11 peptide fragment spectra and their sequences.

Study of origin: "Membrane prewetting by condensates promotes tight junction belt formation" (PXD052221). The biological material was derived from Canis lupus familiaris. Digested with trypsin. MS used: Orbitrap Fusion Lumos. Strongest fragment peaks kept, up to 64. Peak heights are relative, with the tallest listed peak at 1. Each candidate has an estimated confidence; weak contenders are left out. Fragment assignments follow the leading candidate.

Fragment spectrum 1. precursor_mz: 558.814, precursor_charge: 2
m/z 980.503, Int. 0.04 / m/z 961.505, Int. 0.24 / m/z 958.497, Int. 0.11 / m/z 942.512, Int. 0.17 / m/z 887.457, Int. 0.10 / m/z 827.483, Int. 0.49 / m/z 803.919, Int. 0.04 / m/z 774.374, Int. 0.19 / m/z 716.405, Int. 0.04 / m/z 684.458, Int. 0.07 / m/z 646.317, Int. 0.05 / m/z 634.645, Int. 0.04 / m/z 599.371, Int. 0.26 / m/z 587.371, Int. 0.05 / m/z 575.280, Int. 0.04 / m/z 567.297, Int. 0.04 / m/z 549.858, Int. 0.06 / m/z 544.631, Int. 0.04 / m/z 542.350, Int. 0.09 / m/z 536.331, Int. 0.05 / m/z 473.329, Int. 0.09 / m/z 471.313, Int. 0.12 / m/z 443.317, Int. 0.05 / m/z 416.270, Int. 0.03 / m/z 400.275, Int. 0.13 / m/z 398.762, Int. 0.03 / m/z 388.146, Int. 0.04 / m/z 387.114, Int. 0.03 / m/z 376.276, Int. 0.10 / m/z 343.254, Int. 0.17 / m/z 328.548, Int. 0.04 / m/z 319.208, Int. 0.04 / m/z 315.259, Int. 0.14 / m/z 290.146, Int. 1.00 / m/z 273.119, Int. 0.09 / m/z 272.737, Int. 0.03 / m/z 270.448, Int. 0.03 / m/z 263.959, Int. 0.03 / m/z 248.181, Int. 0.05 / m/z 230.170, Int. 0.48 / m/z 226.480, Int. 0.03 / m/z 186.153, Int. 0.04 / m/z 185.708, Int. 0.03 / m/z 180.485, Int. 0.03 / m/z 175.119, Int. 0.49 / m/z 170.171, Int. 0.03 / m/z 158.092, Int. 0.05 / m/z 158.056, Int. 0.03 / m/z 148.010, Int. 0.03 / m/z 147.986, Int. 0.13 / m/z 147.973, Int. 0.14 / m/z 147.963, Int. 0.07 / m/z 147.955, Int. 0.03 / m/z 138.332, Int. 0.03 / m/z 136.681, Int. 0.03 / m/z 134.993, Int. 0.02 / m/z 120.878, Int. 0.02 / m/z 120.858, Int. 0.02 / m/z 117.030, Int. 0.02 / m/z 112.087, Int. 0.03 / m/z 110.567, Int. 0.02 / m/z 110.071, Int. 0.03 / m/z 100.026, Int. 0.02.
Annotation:
* 112.087 = imm. R-NH3
* 158.092 = y(1)-NH3
* 175.119 = y(1)
* 230.170 = intact tag
* 273.119 = y(2)-NH3
* 290.146 = y(2)
* 315.259 = a(1)
* 343.254 = b(1)
* 388.146 = y(3)-NH3
* 400.275 = b(2)
* 443.317 = a(3)
* 471.313 = b(3)
* 542.350 = b(4)
* 575.280 = y(5)
* 599.371 = b(5)
* 646.317 = y(6)
* 774.374 = y(8)
* 827.483 = b(7)
* 942.512 = b(8)
Rank 1: [+229.1629]-LGAAGLDDR (0.99)
Mods: a TMT 6/10/11-plex tag on the N-terminus
Backbone bonds with an ion: 7 of 8

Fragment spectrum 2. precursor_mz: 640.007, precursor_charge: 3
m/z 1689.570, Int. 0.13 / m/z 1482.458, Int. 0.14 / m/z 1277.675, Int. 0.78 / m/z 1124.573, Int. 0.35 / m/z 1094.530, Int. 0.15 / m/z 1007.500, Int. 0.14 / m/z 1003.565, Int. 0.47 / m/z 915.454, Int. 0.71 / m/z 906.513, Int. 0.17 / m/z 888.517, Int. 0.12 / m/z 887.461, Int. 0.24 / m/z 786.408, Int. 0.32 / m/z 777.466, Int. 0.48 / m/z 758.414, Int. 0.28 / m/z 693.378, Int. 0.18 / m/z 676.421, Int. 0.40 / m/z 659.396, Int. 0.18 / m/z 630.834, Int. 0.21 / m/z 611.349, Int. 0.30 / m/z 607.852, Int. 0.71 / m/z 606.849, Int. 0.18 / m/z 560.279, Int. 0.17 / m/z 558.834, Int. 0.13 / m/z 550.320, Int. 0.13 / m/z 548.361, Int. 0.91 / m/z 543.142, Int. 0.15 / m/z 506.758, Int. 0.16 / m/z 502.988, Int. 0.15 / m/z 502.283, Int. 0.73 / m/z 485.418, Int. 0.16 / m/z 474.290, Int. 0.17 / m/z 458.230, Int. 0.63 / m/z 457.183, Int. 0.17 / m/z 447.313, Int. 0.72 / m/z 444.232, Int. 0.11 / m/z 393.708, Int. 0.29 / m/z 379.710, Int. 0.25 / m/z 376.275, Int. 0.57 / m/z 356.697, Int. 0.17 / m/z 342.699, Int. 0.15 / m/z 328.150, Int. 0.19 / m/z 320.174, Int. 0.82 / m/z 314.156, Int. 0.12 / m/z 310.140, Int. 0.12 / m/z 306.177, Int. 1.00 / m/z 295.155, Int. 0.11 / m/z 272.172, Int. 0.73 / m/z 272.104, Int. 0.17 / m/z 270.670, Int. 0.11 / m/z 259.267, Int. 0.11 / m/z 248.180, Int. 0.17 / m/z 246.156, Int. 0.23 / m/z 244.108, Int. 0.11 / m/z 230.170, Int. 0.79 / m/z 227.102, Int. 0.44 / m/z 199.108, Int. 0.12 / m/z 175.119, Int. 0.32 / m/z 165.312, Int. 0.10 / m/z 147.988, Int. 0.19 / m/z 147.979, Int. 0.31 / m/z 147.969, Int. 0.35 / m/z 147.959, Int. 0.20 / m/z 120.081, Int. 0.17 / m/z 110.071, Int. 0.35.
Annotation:
* 110.071 = imm. H
* 120.081 = imm. F
* 199.108 = internal EP-CO
* 227.102 = internal EP
* 230.170 = intact tag
* 310.140 = internal PET-H2O
* 320.174 = b(4)++
* 328.150 = internal PET
* 376.275 = y(1)
* 393.708 = b(5)++
* 447.313 = y(2)
* 458.230 = b(6)++
* 474.290 = a(3)
* 502.283 = b(3)
* 506.758 = b(7)++
* 548.361 = y(3)
* 659.396 = y(4)-NH3
* 676.421 = y(4)
* 758.414 = a(5)
* 777.466 = y(5)
* 786.408 = b(5)
* 887.461 = a(6)
* 906.513 = y(6)
* 915.454 = b(6)
* 1003.565 = y(7)
Rank 1: [+229.1629]-TNGHFEPETQTAK[+229.1629] (0.99)
Mods: a TMT 6/10/11-plex tag on the N-terminus and a TMT 6/10/11-plex tag on K13
Backbone bonds with an ion: 10 of 12

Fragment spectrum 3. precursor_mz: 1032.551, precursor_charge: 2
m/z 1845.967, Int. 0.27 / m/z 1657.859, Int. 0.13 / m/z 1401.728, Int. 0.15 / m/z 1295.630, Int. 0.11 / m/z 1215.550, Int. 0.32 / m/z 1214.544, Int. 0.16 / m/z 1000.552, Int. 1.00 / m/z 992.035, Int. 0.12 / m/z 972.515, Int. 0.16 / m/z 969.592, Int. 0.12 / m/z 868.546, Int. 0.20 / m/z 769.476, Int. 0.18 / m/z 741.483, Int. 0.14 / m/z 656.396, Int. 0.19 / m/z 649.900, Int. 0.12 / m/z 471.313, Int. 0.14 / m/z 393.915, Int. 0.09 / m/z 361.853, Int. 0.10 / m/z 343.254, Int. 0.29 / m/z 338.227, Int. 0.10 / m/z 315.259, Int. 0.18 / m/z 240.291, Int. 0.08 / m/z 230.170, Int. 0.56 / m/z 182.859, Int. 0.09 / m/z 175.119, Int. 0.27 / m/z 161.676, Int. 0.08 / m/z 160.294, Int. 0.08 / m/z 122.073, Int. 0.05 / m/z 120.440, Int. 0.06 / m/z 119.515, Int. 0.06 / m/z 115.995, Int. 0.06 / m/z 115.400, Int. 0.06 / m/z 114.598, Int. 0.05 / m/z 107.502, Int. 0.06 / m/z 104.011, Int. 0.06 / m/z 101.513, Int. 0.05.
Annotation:
* 175.119 = y(1)
* 230.170 = intact tag
* 315.259 = a(1)
* 343.254 = b(1)
* 471.313 = b(2)
* 656.396 = b(4)
* 741.483 = a(5)
* 769.476 = b(5)
* 868.546 = b(6)
* 969.592 = b(7)
* 1000.552 = p-CH4SO++
* 1295.630 = y(11)
* 1401.728 = y(13)-CH4SO
* 1657.859 = y(15)-CH4SO
Rank 1: [+229.1629]-LQQGIVTSTTQQM[+15.9949]IDR (0.90)
Mods: a TMT 6/10/11-plex tag on the N-terminus and oxidation on M13
Backbone bonds with an ion: 7 of 15

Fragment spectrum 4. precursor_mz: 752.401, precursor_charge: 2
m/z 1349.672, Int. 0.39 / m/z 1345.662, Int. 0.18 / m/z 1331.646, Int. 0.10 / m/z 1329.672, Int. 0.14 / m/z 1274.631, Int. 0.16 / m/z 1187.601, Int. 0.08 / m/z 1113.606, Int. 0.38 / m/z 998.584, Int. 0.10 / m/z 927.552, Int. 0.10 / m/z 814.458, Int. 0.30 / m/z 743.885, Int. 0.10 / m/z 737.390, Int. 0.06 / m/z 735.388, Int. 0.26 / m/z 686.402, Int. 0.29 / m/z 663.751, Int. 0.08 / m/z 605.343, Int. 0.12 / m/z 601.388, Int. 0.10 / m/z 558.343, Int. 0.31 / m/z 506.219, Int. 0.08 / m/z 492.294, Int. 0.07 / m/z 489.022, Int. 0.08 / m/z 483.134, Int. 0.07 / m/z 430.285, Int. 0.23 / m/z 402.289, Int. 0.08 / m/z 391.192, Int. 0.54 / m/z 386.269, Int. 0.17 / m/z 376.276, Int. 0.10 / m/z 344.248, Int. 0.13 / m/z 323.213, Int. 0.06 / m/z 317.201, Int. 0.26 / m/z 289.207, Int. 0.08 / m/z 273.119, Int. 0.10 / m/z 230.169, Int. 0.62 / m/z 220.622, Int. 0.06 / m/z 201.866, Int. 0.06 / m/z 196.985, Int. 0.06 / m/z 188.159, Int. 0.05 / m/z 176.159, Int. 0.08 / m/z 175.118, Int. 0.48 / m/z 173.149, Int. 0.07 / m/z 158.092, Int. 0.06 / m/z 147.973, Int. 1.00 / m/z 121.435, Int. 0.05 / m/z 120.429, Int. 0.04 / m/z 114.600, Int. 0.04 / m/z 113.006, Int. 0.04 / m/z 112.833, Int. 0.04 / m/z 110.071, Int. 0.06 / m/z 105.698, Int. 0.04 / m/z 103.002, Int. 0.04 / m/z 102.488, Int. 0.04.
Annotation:
* 158.092 = y(1)-NH3
* 175.118 = y(1)
* 230.169 = intact tag
* 273.119 = y(2)-NH3
* 289.207 = a(1)
* 317.201 = b(1)
* 391.192 = y(3)
* 402.289 = a(2)
* 430.285 = b(2)
* 506.219 = y(4)
* 558.343 = b(3)
* 686.402 = b(4)
* 743.885 = p-NH3++
* 814.458 = b(5)
* 998.584 = b(7)
* 1113.606 = b(8)
* 1187.601 = y(10)
* 1329.672 = b(10)
Rank 1: [+229.1629]-SLQQQLADTDR (0.99)
Mods: a TMT 6/10/11-plex tag on the N-terminus
Backbone bonds with an ion: 8 of 10

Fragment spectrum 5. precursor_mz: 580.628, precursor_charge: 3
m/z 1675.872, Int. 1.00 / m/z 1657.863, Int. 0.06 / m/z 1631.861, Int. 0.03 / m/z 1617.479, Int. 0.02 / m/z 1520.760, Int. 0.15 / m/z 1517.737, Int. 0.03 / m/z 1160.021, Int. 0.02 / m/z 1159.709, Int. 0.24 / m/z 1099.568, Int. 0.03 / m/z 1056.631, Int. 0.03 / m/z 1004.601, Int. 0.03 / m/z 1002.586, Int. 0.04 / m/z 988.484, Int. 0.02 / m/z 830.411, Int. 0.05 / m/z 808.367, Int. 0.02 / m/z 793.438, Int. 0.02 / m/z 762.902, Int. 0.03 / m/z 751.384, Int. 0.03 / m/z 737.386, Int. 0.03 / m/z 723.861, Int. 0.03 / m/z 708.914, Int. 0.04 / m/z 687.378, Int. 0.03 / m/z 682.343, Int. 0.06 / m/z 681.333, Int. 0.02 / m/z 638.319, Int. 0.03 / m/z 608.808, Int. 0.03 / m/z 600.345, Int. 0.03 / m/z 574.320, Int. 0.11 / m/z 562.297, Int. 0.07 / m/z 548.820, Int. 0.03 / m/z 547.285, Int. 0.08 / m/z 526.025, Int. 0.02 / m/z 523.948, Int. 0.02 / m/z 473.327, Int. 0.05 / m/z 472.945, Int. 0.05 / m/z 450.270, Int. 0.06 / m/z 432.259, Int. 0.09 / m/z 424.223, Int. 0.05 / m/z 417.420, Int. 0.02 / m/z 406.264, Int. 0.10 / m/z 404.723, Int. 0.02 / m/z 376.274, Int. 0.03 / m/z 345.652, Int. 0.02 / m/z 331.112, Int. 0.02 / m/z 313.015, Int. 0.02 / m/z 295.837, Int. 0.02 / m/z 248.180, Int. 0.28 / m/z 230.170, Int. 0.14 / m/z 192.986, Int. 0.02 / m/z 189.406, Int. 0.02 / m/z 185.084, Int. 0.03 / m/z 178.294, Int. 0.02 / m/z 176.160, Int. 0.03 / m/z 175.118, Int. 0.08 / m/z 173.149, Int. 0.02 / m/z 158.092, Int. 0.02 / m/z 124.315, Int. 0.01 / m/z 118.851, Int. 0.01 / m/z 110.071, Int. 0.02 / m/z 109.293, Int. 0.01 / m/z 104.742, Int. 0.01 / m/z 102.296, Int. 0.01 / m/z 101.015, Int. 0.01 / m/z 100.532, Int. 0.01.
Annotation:
* 158.092 = y(1)-NH3
* 175.118 = y(1)
* 230.170 = intact tag
* 424.223 = y(8)++
* 547.285 = y(5)
* 574.320 = b(4)-CH4SO
* 608.808 = y(13)++
* 638.319 = b(4)
* 682.343 = y(14)++
* 723.861 = b(13)-H2O++
* 830.411 = y(8)-NH3
* 988.484 = y(10)-NH3
Rank 1: [+229.1629]-M[+15.9949]FGGPGTGSRPSSTR (0.90)
Mods: a TMT 6/10/11-plex tag on the N-terminus and oxidation on M1
Backbone bonds with an ion: 6 of 14

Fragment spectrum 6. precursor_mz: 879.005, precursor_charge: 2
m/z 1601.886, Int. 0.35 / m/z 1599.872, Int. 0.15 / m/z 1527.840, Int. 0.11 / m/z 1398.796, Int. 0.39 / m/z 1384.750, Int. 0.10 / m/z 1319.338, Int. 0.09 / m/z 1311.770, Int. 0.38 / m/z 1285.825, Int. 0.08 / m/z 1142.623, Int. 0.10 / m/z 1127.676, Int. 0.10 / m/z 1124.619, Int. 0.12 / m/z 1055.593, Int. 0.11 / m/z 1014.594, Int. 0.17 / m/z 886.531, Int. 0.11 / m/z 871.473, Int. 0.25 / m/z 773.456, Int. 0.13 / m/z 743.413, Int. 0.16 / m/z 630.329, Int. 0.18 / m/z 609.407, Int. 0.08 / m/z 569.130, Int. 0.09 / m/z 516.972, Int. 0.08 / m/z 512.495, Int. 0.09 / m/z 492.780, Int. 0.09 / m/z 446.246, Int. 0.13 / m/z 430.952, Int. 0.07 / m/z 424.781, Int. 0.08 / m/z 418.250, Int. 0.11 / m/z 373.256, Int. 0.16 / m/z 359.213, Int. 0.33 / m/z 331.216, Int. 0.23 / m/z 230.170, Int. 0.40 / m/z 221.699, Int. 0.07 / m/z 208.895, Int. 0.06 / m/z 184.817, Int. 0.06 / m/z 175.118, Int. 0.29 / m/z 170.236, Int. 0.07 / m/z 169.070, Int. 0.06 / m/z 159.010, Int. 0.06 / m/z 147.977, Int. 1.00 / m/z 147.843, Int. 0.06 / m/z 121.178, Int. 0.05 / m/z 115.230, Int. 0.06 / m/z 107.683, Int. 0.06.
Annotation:
* 175.118 = y(1)
* 230.170 = intact tag
* 331.216 = a(1)
* 359.213 = b(1)
* 373.256 = y(3)
* 418.250 = a(2)
* 446.246 = b(2)
* 630.329 = b(4)
* 743.413 = b(5)
* 773.456 = y(7)
* 871.473 = b(6)
* 886.531 = y(8)
* 1014.594 = y(9)
* 1055.593 = b(8)
* 1124.619 = b(9)-H2O
* 1127.676 = y(10)
* 1142.623 = b(9)
* 1311.770 = y(12)
* 1384.750 = b(11)
* 1398.796 = y(13)
Rank 1: [+229.1629]-ESPSIQLASLEVVR (0.99)
Mods: a TMT 6/10/11-plex tag on the N-terminus
Backbone bonds with an ion: 10 of 13

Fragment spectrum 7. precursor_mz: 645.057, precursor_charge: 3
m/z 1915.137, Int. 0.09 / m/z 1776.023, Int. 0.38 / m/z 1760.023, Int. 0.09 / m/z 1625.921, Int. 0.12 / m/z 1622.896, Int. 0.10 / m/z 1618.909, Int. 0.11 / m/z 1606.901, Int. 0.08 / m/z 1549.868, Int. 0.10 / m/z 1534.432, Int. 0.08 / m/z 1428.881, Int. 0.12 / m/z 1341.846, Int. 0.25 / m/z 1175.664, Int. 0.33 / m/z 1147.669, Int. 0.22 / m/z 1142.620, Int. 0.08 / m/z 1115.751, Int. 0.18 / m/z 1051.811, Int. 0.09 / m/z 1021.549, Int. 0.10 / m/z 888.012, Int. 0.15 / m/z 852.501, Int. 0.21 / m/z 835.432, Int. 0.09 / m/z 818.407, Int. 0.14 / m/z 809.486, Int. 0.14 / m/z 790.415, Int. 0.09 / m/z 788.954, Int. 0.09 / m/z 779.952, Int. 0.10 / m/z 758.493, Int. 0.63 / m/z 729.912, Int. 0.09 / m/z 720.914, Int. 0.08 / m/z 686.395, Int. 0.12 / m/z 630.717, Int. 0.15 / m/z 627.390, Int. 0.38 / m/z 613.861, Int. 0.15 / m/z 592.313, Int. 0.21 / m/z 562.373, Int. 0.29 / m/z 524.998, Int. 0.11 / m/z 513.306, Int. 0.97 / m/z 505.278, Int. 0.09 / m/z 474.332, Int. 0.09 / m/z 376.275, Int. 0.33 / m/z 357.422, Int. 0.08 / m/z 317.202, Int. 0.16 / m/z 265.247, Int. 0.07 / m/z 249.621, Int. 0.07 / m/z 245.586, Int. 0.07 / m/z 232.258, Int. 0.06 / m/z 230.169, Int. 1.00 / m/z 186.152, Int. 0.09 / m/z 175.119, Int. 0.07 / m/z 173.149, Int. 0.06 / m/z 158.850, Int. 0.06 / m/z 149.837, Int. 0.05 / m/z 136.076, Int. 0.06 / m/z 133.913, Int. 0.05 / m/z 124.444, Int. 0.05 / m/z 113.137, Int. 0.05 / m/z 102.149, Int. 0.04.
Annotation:
* 230.169 = intact tag
* 317.202 = b(1)
* 376.275 = y(1)
* 505.278 = b(3)
* 562.373 = y(3)
* 592.313 = b(4)
* 686.395 = b(9)++
* 729.912 = b(10)++
* 758.493 = y(5)
* 790.415 = a(6)
* 818.407 = b(6)
* 1115.751 = y(6)
* 1147.669 = a(7)
* 1175.664 = b(7)
* 1341.846 = y(8)
* 1428.881 = y(9)
Rank 1: [+229.1629]-SSTSPEK[+229.1629]PVSVK[+229.1629] (0.99)
Mods: a TMT 6/10/11-plex tag on the N-terminus, a TMT 6/10/11-plex tag on K7 and a TMT 6/10/11-plex tag on K12
Backbone bonds with an ion: 8 of 11

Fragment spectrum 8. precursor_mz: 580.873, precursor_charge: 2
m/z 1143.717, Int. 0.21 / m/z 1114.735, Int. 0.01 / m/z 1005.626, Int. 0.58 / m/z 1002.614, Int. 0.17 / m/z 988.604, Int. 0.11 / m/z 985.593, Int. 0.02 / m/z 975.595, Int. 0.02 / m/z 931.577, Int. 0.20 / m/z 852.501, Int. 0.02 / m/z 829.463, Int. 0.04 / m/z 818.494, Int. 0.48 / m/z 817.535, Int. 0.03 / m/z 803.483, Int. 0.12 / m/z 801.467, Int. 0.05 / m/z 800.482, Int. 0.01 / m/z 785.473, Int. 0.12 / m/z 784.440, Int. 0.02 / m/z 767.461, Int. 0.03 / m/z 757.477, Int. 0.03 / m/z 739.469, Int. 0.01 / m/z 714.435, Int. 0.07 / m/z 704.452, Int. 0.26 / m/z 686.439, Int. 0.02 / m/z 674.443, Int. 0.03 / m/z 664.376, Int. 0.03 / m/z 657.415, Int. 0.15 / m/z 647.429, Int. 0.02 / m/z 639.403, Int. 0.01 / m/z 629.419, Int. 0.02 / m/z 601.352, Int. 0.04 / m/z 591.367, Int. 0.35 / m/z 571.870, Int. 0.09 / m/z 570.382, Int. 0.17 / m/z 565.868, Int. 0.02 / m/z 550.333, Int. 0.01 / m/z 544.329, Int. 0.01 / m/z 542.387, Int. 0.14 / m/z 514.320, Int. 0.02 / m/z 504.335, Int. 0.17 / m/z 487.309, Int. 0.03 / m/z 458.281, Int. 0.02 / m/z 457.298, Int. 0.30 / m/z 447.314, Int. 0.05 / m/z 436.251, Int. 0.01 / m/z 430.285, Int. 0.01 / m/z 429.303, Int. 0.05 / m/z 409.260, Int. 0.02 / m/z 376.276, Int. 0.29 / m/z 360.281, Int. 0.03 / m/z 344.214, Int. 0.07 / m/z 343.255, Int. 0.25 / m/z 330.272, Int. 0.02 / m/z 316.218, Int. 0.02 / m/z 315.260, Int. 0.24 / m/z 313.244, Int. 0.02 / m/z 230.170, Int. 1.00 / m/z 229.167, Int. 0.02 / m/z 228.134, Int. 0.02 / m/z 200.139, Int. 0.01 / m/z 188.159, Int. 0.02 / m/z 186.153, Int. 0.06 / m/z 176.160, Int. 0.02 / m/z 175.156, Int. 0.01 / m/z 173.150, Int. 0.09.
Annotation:
* 200.139 = internal NL-CO
* 228.134 = internal NL
* 230.170 = intact tag
* 315.260 = a(1)
* 343.255 = b(1)
* 344.214 = y(5)-NH3++
* 376.276 = y(1)
* 429.303 = a(2)
* 430.285 = y(2)-NH3
* 447.314 = y(2)
* 457.298 = b(2)
* 487.309 = y(3)-NH3
* 504.335 = y(3)
* 542.387 = a(3)
* 570.382 = b(3)
* 571.870 = p-H2O++
* 591.367 = y(4)
* 629.419 = a(4)
* 639.403 = b(4)-H2O
* 657.415 = b(4)
* 686.439 = y(5)-H2O
* 704.452 = y(5)
* 714.435 = b(5)
* 757.477 = a(6)
* 767.461 = b(6)-H2O
* 785.473 = b(6)
* 800.482 = y(6)-H2O
* 801.467 = y(6)-NH3
* 818.494 = y(6)
Rank 1: [+229.1629]-LNLSGAK[+229.1629] (0.99)
Mods: a TMT 6/10/11-plex tag on the N-terminus and a TMT 6/10/11-plex tag on K7
Backbone bonds with an ion: 6 of 6

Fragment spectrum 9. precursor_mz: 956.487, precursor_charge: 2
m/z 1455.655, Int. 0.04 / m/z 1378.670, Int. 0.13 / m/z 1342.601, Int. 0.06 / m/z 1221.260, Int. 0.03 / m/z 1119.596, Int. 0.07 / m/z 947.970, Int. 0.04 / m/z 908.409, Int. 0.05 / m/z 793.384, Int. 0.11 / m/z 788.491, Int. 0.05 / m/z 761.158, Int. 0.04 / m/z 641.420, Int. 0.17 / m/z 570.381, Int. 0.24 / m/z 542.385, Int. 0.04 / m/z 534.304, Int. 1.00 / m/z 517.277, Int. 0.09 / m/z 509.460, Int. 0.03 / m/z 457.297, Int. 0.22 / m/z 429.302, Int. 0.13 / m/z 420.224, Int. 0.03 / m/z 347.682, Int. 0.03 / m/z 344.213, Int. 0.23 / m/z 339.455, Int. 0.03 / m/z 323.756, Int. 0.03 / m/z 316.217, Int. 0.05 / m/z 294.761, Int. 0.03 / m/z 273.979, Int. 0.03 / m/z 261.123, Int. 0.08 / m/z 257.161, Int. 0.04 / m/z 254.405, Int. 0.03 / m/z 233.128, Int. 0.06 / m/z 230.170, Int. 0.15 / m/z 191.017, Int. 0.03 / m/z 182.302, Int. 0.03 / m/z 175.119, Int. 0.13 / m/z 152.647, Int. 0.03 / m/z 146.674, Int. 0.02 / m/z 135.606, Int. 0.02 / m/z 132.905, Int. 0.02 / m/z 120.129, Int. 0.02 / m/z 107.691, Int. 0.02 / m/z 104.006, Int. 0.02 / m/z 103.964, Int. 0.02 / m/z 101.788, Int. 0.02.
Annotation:
* 175.119 = y(1)
* 230.170 = intact tag
* 233.128 = internal PY-CO
* 257.161 = y(2)-NH3
* 261.123 = internal PY
* 316.217 = a(1)
* 344.213 = b(1)
* 420.224 = y(3)-NH3
* 429.302 = a(2)
* 457.297 = b(2)
* 517.277 = y(4)-NH3
* 534.304 = y(4)
* 542.385 = a(3)
* 570.381 = b(3)
* 641.420 = b(4)
* 788.491 = b(5)
* 793.384 = y(7)
* 908.409 = y(8)
* 947.970 = p-NH3++
* 1119.596 = b(8)
* 1342.601 = y(12)
* 1378.670 = b(11)
* 1455.655 = y(13)
Rank 1: [+229.1629]-NLIAFSEDGSDPYVR (0.99)
Mods: a TMT 6/10/11-plex tag on the N-terminus
Backbone bonds with an ion: 9 of 14

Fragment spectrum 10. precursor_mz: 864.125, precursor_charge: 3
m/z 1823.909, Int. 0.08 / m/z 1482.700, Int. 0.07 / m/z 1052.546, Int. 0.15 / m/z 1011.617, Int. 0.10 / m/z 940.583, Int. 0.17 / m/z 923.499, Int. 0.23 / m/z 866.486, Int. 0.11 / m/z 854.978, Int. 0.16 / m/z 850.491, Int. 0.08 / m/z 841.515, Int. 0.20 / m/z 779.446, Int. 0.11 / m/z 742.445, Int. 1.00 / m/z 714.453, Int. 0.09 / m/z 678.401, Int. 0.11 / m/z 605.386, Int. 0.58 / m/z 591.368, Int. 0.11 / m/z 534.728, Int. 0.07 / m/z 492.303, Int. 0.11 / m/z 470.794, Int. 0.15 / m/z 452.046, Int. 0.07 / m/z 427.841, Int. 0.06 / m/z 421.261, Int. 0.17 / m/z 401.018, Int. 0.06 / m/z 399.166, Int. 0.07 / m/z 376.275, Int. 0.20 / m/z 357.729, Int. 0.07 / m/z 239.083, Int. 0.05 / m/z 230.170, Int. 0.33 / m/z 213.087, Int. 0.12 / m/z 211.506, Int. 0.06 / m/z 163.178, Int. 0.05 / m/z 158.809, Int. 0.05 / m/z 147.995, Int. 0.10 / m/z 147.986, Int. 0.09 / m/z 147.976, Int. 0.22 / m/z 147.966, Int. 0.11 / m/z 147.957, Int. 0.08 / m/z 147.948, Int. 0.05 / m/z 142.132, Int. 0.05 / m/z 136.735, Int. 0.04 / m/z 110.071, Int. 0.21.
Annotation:
* 110.071 = imm. H
* 213.087 = internal PD
* 230.170 = intact tag
* 376.275 = y(1)
* 399.166 = internal PDW
* 421.261 = b(5)++
* 470.794 = b(6)++
* 492.303 = b(2)
* 591.368 = y(3)
* 605.386 = b(3)
* 678.401 = y(4)
* 714.453 = a(4)
* 742.445 = b(4)
* 779.446 = y(5)
* 841.515 = b(5)
* 866.486 = y(6)
* 923.499 = y(7)
* 940.583 = b(6)
* 1011.617 = b(7)
* 1052.546 = y(8)
* 1482.700 = y(11)
Rank 1: [+229.1629]-YVLHVVAPDWEEGSTSSQK[+229.1629] (0.99)
Mods: a TMT 6/10/11-plex tag on the N-terminus and a TMT 6/10/11-plex tag on K19
Backbone bonds with an ion: 14 of 18

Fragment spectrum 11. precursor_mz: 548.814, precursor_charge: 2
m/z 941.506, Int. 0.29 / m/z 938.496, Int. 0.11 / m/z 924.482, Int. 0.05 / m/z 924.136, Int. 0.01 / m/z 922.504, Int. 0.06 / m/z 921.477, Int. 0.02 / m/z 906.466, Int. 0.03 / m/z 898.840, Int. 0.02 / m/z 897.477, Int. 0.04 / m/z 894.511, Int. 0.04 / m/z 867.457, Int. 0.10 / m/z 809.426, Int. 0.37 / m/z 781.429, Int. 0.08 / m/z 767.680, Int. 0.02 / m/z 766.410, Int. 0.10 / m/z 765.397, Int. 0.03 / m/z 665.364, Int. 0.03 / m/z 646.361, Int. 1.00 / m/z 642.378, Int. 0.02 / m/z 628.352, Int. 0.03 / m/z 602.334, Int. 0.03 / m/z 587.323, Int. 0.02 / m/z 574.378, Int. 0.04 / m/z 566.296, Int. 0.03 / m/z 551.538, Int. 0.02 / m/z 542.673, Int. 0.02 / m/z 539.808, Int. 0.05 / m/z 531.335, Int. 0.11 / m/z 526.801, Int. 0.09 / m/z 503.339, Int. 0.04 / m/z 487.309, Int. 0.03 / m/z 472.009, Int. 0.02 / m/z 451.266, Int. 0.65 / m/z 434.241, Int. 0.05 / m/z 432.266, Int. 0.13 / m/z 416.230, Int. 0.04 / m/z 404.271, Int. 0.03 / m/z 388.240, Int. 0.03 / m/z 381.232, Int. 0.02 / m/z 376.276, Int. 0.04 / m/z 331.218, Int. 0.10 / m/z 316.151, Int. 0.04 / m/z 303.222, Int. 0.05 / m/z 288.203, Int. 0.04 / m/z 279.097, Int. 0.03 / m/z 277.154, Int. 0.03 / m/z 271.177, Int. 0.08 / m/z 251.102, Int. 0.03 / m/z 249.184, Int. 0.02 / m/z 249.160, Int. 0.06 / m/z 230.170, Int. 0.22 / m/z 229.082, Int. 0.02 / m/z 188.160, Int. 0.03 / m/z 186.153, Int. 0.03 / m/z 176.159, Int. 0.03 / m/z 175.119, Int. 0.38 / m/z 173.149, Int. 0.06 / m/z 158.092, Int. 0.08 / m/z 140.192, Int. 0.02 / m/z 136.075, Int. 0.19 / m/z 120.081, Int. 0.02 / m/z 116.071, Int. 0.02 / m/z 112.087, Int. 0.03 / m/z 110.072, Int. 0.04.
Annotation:
* 112.087 = imm. R-NH3
* 136.075 = imm. Y
* 158.092 = y(1)-NH3
* 175.119 = y(1)
* 230.170 = intact tag
* 249.160 = internal YL-CO
* 251.102 = internal DY-CO
* 271.177 = y(2)-NH3
* 277.154 = internal YL
* 279.097 = internal DY
* 288.203 = y(2)
* 303.222 = a(1)
* 316.151 = internal TVD
* 331.218 = b(1)
* 404.271 = a(2)
* 432.266 = b(2)
* 434.241 = y(3)-NH3
* 451.266 = y(3)
* 503.339 = a(3)
* 531.335 = b(3)
* 539.808 = p-H2O++
* 566.296 = y(4)
* 628.352 = b(4)-H2O
* 646.361 = b(4)
* 665.364 = y(5)
* 766.410 = y(6)
* 781.429 = a(5)
* 809.426 = b(5)
* 894.511 = a(6)
* 922.504 = b(6)
Rank 1: [+229.1629]-TTVDYLR (0.99)
Mods: a TMT 6/10/11-plex tag on the N-terminus
Backbone bonds with an ion: 6 of 6